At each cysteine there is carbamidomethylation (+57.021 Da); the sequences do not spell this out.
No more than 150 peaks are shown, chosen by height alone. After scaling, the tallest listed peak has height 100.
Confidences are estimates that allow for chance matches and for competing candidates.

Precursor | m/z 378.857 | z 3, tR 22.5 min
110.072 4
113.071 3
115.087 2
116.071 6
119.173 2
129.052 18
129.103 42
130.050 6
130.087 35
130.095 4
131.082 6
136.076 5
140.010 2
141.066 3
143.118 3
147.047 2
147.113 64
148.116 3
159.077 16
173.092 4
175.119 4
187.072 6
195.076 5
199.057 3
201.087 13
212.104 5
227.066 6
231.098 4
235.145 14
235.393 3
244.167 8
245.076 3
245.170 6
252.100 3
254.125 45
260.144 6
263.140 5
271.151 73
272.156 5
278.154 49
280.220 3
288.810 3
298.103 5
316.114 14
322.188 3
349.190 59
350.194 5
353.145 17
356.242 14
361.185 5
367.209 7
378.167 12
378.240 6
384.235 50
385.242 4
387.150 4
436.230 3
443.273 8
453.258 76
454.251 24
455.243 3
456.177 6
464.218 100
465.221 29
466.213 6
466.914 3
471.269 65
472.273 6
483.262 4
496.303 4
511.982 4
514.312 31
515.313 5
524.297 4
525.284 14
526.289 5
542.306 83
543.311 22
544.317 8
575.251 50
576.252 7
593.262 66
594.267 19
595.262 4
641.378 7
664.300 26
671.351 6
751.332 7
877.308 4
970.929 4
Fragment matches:
147.113 → y1 +K
278.154 → y2 +M
349.190 → y3 +A
464.218 → y4 +D
593.262 → y5 +E
664.300 → y6 +A
751.332 → y7 +S
288.810 → y8(3+) +I
271.151 → b2 +NR
384.235 → b3 +I
471.269 → b4 +S
542.306 → b5 +A
671.351 → b6 +E
129.103 → y1-H2O
130.087 → y1-NH3
260.144 → y2-H2O
575.251 → y5-H2O
254.125 → b2-NH3
367.209 → b3-NH3
453.258 → b4-H2O
524.297 → b5-H2O
525.284 → b5-NH3
263.140 → b5-NH3(2+)
356.242 → a3
443.273 → a4
514.312 → a5
131.082 → int. SA-CO
141.066 → int. SA-H2O
159.077 → int. SA
173.092 → int. AE-CO
187.072 → int. DA
201.087 → int. AE
227.066 → int. ED-H2O
245.076 → int. ED
298.103 → int. AED-H2O
316.114 → int. AED
387.150 → int. AEDA
148.116 → y1 isotope
272.156 → b2 isotope
350.194 → y3 isotope
385.242 → b3 isotope
465.221 → y4 isotope
472.273 → b4 isotope
515.313 → a5 isotope
526.289 → b5-NH3 isotope
543.311 → b5 isotope
544.317 → b5 2nd isotope
576.252 → y5-H2O isotope
594.267 → y5 isotope
First choice: NRISAEDAMK (confidence 0.99)
PTMs: none
Molecular formula: C45H79N15O17S
Share of listed intensity explained: 83%
Protein: Cyclin-dependent kinase 16 (CDK16, Q00536)
Residues: 433-442
Protein's organism: Homo sapiens
Observed mass: 1133.549 Da
Order not shown by the fragments: N1-R2

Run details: This sample is of Homo sapiens origin. Proteins were cut into peptides with trypsin. The method of fragmentation was HCD.